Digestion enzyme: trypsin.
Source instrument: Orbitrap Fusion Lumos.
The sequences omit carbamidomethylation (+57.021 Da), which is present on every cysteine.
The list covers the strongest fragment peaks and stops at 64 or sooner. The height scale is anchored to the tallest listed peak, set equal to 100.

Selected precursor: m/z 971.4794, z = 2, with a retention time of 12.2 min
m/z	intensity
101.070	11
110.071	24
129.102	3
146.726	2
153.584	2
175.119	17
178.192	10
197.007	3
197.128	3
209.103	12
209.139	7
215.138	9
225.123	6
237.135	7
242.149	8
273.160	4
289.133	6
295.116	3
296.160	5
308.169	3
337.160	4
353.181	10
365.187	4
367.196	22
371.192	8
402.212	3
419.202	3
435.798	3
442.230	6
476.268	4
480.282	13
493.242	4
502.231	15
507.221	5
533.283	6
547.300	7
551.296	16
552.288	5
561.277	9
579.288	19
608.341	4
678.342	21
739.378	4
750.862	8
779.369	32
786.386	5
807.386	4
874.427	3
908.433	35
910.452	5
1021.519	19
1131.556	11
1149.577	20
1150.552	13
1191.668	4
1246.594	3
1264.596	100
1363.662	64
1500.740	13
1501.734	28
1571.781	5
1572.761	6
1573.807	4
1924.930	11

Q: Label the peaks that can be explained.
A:
  175.119 y1
  476.268 y4
  547.300 y5
  678.342 y6
  807.386 y7
  908.433 y8
  1021.519 y9
  1149.577 y10
  1363.662 y12
  1500.740 y13
  750.862 y13(2+)
  1571.781 y14
  786.386 y14(2+)
  371.192 b3
  442.230 b4
  579.288 b5
  289.133 y2-17
  1131.556 y10-18
  225.123 b2-18
  353.181 b3-18
  561.277 b5-18
  1246.594 b11-18
  215.138 a2
  551.296 a5
  209.103 internal AH
  209.139 internal HV-28
  237.135 internal HV
  242.149 internal LQ
  308.169 internal AHV
  337.160 internal QAH
  101.070 Imm-Q
  110.071 Imm-H

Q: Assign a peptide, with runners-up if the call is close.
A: ELQAHVDQITEMAAVMR (firm, 99%)

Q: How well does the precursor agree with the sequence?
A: Theoretical m/z = 971.4797, thus error = -0.3 ppm.

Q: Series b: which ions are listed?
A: b3, b4 and b5.

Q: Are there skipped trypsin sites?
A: None present.